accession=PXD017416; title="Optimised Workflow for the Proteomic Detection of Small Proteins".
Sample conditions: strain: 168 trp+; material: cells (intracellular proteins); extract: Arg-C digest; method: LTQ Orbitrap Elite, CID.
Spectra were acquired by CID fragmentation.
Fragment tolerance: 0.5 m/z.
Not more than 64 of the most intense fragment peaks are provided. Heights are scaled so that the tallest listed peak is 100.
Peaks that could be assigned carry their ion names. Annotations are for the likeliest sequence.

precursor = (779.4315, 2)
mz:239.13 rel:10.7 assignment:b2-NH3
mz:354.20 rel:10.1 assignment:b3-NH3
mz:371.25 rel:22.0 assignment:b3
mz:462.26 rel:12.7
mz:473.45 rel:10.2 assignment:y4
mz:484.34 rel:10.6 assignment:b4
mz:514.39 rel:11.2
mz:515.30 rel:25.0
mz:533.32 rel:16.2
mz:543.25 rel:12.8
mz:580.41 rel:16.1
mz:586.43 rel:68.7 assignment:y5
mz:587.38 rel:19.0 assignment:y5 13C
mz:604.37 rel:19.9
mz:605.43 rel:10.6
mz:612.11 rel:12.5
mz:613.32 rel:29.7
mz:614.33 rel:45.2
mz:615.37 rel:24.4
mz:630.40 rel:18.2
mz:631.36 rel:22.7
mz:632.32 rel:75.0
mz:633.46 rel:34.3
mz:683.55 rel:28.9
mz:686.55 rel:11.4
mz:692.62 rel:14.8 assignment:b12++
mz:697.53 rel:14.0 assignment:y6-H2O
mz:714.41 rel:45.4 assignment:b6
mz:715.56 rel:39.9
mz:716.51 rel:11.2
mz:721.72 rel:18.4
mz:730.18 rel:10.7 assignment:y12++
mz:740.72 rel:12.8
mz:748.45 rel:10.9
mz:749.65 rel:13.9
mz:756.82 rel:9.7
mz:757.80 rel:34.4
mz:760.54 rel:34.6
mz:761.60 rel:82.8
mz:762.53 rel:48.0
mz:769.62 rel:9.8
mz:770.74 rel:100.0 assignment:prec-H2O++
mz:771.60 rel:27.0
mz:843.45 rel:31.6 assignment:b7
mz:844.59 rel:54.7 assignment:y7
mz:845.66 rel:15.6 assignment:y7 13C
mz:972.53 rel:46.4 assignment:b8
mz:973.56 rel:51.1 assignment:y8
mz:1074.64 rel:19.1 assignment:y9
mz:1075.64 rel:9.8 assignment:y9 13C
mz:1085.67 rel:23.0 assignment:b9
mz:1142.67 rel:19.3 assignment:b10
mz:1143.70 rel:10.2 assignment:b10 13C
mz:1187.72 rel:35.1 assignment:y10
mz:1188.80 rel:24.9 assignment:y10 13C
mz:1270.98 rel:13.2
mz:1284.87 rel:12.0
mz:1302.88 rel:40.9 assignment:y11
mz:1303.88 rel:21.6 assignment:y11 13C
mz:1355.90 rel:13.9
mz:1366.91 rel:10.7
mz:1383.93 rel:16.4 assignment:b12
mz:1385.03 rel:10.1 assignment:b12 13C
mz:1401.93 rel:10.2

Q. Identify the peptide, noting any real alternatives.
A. VRDLTEEELGKIR
Reliability: 0.99

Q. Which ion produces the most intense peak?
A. The peak at m/z 770.74 comes from prec-H2O++, that is, the whole peptide after loss of water.

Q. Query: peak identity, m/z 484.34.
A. The ion b4 gives the peak at m/z 484.34; it corresponds to the first 4 residues (VRDL), charge 1+.